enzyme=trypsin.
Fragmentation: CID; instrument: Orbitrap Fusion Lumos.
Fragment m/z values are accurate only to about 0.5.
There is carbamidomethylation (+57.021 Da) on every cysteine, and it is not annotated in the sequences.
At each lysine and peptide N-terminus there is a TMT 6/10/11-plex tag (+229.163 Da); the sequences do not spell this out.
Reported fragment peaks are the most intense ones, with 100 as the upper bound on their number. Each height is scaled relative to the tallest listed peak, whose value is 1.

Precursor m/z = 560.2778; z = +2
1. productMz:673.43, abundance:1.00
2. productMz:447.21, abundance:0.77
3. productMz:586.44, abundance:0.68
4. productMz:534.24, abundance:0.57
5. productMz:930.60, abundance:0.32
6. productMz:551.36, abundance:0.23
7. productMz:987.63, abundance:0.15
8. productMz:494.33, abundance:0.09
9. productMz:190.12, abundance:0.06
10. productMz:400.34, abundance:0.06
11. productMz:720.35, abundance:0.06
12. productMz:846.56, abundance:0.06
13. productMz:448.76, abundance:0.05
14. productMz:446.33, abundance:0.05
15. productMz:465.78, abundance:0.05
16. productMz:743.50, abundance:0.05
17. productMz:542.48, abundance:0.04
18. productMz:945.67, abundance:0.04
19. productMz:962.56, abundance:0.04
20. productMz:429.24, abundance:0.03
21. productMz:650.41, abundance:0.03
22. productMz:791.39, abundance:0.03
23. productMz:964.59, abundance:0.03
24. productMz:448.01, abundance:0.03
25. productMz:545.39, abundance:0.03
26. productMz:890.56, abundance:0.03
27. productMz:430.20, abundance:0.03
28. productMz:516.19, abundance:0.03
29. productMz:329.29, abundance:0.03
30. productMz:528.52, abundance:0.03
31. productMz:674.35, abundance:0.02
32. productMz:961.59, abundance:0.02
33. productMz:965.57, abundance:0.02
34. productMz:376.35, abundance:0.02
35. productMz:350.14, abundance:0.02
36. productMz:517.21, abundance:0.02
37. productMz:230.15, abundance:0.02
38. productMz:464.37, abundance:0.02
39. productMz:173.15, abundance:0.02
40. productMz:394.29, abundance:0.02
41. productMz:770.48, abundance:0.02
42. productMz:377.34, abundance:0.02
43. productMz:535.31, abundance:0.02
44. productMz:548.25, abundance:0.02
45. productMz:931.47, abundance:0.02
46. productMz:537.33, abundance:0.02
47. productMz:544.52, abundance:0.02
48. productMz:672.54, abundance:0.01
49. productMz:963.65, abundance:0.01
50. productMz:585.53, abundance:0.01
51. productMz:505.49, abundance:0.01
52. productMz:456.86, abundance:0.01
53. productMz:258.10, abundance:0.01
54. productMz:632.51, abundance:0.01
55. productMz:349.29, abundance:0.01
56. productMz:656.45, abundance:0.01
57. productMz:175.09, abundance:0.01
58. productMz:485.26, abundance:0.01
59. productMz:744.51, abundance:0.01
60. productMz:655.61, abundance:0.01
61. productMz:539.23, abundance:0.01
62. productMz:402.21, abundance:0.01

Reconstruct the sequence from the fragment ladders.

Precursor at m/z 560.2778 and 2+, hence neutral mass 1118.541 Da.

Stepping through the y ions from the C-terminus, beginning from water plus a proton (19.018):
y2 190.12: +171.10 = a gap consistent with G + N
y3 350.14: +160.02 = C(+57.02)
y4 447.21: +97.07 = P
y5 534.24: +87.03 = S
y6 720.35: +186.11 = W
y7 791.39: +71.04 = A
What is left from the last y ion to MH+: 328.16 = V with the terminal +229.16

b series | from N-terminus | start H+ (1.007):
b1 329.29: +328.28 = V with the terminal +229.16
b2 400.34: +71.05 = A
b3 586.44: +186.10 = W
b4 673.43: +86.99 = S
b5 770.48: +97.05 = P
b6 930.60: +160.12 = C(+57.02)
b7 987.63: +57.03 = G
Taking water and the last b ion from MH+ leaves 113.91 = N

The sequence assigned to this spectrum is VAWSPCGN, and its computed mass is 1118.538 Da.

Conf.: firm, 99%
Peak labels:
- b4, 673.43
- y4, 447.21
- b3, 586.44
- y5, 534.24
- b6, 930.60
- parent-18^2, 551.36
- b7, 987.63
- y2, 190.12
- b2, 400.34
- y6, 720.35
- y4-18, 429.24
- y7, 791.39
- y5-18, 516.19
- b1, 329.29
- b4 iso1, 674.35
- y3, 350.14
- y2-17, 173.15
- b5, 770.48
- y5 iso1, 535.31
- b6 iso1, 931.47